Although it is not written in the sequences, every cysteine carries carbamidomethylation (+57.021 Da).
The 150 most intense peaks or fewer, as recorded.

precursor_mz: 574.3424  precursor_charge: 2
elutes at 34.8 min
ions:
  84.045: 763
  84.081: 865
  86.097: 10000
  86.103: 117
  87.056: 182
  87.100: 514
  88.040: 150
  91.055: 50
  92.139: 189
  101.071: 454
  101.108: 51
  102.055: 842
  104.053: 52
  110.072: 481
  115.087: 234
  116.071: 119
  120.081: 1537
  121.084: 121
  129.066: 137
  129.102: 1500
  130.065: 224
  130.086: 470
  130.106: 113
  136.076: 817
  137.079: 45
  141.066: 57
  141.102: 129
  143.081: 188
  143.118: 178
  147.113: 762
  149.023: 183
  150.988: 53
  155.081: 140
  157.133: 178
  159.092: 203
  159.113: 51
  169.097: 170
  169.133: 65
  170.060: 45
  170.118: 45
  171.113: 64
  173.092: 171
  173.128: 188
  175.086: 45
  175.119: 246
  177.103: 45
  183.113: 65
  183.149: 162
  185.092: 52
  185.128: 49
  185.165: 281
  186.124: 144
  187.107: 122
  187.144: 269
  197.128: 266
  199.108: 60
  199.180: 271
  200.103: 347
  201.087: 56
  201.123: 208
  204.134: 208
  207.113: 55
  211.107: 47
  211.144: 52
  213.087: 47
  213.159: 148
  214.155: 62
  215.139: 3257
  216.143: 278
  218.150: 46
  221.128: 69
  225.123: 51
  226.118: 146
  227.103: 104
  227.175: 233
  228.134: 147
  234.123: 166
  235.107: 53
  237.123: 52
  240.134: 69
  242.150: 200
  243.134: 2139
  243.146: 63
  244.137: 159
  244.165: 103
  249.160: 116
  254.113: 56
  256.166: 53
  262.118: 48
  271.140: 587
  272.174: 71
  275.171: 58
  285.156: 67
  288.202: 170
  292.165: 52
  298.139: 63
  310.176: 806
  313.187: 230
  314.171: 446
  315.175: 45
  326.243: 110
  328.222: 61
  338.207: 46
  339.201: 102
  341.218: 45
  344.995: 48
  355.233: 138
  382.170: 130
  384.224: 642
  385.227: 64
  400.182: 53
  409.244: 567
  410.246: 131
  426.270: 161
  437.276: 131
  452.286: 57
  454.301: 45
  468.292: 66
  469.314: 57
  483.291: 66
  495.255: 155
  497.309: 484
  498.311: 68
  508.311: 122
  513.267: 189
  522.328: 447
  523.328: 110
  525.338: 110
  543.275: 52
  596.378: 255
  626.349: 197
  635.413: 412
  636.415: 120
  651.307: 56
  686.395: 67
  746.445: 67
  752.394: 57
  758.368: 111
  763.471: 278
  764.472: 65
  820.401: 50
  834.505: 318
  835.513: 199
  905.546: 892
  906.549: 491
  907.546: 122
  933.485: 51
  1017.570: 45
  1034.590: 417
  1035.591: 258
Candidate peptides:
* IEAAQLLVYK, almost certain, 99%
Modifications: none; Molecular formula: C54H90N12O15; Theoretical neutral mass: 1146.6649 Da; Mass error: +4.7 ppm; Explained intensity: 75%; Bonds covered: 9 of 9; Precursor neutral mass: 1146.670 Da
Annotated peaks: 86.097 imm L/I, 215.139 a2, 243.134 b2, 129.102 y1-18, 905.546 y8, 84.081 imm K-17, 102.055 imm E, 136.076 imm Y, 310.176 y2, 84.045 imm E-18, 147.113 y1, 384.224 int(AAQL), 271.140 int(AAQ), 409.244 y3, 87.100 imm L/I iso1, 906.549 y8 iso1, 130.086 y1-17, 101.071 imm Q, 522.328 y4, 314.171 b3, 1034.590 y9, 635.413 y5, 200.103 int(AQ), 834.505 y7, 185.165 int(LV-28), 763.471 y6, 216.143 a2 iso1, 199.180 int(LL-28), 1035.591 y9 iso1, 115.087 int(AA-28), 227.175 int(LL), 313.187 int(AQL), 242.150 int(QL), 835.513 y7 iso1, 626.349 b6, 513.267 b5, 143.081 int(AA), 173.092 int(EA-28), 426.270 int(AQLL), 244.137 b2 iso1, 495.255 b5-18, 213.159 int(LV), 355.233 int(QLL), 410.246 y3 iso1, 907.546 y8 iso2, 636.415 y5 iso1, 130.106 y1-18 iso1, 326.243 int(LLV), 523.328 y4 iso1, 746.445 y6-17, 764.472 y6 iso1, 385.227 int(AAQL) iso1, 214.155 int(QL-28), 201.087 int(EA), 400.182 int(EAAQ), 292.165 y2-18, 101.108 imm K, 225.123 b2-18, 137.079 imm Y iso1, 315.175 b3 iso1, 454.301 int(QLLV), 1017.570 y9-17

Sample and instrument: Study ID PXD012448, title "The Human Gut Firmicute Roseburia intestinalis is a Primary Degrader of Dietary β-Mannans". Sample from Roseburia intestinalis L1-82. Experimental condition: strain: L1-82; genome: PRJNA30005; medium: YCFA with 0.5% acetylated galactoglucomannan; time: mid-exponential phase. The digestion used trypsin. For these measurements the instrument was Q Exactive and fragmentation was done by HCD.